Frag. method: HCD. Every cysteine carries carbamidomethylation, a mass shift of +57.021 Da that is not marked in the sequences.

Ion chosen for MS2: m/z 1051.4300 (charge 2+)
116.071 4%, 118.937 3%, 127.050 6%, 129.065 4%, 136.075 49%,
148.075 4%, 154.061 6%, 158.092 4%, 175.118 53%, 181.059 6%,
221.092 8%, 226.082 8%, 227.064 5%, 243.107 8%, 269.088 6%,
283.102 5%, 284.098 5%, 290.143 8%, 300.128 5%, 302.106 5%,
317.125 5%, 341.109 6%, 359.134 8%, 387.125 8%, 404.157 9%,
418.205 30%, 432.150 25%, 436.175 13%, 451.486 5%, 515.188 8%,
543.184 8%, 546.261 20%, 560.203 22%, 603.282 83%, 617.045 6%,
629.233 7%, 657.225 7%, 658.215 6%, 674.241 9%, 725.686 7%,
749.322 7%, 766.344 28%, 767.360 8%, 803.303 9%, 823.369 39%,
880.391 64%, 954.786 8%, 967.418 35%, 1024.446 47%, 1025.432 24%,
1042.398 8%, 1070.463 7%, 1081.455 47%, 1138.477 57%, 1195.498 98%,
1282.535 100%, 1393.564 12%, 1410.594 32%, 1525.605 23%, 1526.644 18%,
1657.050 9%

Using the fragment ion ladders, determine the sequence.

Precursor m/z 1051.4300, charge 2+, neutral mass 2100.845 Da.

The y ions, taken from the C-terminus, build up from water plus a proton (19.018):
y1 175.118: +156.100 = R
y2 290.143: +115.025 = D
y3 418.205: +128.062 = Q
y4 546.261: +128.056 = Q
y5 603.282: +57.021 = G
y6 766.344: +163.062 = Y
y7 823.369: +57.025 = G
y8 880.391: +57.022 = G
y9 967.418: +87.027 = S
y10 1024.446: +57.028 = G
y11 1081.455: +57.009 = G
y12 1138.477: +57.022 = G
y13 1195.498: +57.021 = G
y14 1282.535: +87.037 = S
y15 1410.594: +128.059 = Q
y16 1525.605: +115.011 = D
Subtracting the last y ion from MH+: 576.25 = a gap (residues unknown)

Reading, N- to C-terminus: <576.25>DQSGGGGSGGYGQQDR (unresolved stretches are given as masses).

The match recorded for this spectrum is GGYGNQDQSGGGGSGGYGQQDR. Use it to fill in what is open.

GGYGNQ weighs 576.229, for the gap of 576.25.
The whole peptide comes to 2100.848 Da, against 2100.845 measured.

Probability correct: 99%
Fragment assignments:
| m/z | ion |
|---|---|
| 136.075 | imm. Y |
| 158.092 | y1-NH3 |
| 175.118 | y1 |
| 221.092 | internal GY |
| 243.107 | internal NQ |
| 290.143 | y2 |
| 300.128 | internal GNQ |
| 317.125 | b4-H2O |
| 418.205 | y3 |
| 432.150 | b5-NH3 |
| 546.261 | y4 |
| 560.203 | b6-NH3 |
| 603.282 | y5 |
| 674.241 | b7-H2O |
| 749.322 | y6-NH3 |
| 766.344 | y6 |
| 803.303 | b8-NH3 |
| 823.369 | y7 |
| 880.391 | y8 |
| 967.418 | y9 |
| 1024.446 | y10 |
| 1081.455 | y11 |
| 1138.477 | y12 |
| 1195.498 | y13 |
| 1282.535 | y14 |
| 1393.564 | y15-NH3 |
| 1410.594 | y15 |
| 1525.605 | y16 |